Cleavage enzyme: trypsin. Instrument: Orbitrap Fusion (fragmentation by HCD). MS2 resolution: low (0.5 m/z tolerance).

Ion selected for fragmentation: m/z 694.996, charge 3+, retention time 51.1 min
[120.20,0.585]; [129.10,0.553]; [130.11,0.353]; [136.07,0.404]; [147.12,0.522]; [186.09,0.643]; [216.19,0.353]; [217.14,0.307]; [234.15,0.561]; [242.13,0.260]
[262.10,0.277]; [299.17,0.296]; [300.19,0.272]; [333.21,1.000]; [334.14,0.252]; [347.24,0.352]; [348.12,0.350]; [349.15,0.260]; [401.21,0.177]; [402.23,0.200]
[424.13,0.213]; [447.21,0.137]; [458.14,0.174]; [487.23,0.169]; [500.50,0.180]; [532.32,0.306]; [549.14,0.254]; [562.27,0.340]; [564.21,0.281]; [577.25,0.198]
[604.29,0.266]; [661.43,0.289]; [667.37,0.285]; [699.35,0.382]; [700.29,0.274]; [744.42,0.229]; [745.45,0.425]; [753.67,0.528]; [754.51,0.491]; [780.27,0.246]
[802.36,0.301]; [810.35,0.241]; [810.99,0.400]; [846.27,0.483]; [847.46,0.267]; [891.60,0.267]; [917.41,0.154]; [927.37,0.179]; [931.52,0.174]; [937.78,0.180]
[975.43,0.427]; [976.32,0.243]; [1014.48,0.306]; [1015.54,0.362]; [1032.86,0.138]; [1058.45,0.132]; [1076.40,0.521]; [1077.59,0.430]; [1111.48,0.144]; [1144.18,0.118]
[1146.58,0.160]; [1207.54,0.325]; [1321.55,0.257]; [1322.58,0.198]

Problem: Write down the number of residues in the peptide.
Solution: 18 residues.

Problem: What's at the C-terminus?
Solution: Lysine (K).

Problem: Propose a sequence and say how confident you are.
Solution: FGQMLGQNMTEFHSQISK (firm, 99%)

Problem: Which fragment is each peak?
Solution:
147.12 → y1 +K
234.15 → y2 +S
347.24 → y3 +I
562.27 → y5 +SQ
699.35 → y6 +H
846.27 → y7 +F
975.43 → y8 +E
1076.40 → y9 +T
1207.54 → y10 +M
604.29 → y10²⁺
1321.55 → y11 +N
661.43 → y11²⁺
753.67 → y13²⁺ +GQ
810.35 → y14²⁺ +L
333.21 → b3 +FGQ
577.25 → b5 +ML
129.10 → y1-H2O
458.14 → y4-NH3
1058.45 → y9-H2O
447.21 → b4-NH3
744.42 → b7-H2O
120.20 → F immonium
847.46 → y7 iso1
976.32 → y8 iso1
1077.59 → y9 iso1
1322.58 → y11 iso1

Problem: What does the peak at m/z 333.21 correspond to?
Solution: m/z 333.21 is labelled b3, which refers to the first 3 residues (FGQ), charge 1+.

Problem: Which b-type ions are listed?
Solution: b3 and b5.

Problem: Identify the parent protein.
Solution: Cytoplasmic dynein 1 heavy chain 1 (dync1h1.L, A0A1L8F9X9), residues 1130 to 1147 (other genes whose proteins hold it: 2).